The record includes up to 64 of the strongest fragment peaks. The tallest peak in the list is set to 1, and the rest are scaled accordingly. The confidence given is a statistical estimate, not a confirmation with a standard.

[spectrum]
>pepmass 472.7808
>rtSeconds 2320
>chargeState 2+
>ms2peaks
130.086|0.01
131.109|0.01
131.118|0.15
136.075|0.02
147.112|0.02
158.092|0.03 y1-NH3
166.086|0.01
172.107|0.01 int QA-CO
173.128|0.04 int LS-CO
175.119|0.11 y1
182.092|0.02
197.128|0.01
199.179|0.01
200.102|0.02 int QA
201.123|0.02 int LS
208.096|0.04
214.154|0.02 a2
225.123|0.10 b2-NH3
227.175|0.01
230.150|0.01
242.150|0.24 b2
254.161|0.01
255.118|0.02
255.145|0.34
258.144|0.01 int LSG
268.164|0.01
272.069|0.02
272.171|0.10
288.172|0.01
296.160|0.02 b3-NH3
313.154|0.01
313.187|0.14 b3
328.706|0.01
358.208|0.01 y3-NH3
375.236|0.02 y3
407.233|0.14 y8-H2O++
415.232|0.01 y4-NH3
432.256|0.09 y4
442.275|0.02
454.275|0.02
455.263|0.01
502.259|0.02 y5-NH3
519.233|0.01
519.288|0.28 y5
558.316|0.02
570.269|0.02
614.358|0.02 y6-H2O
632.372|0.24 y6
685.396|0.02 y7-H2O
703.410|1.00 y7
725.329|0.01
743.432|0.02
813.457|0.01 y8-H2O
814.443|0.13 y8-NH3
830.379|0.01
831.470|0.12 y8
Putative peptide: IQALSGSLR (99%)
Error: +2.1 ppm
Share of listed intensity explained: 74%
Source protein: Tenascin (Tnc, Q80YX1)
Residues: 1864-1872
Taxon: Mus musculus
Order not fixed by the main ion series: S7-L8

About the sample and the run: This one is from Mus musculus. Proteolysis was carried out with trypsin. Instrument and fragmentation method: Q Exactive, HCD.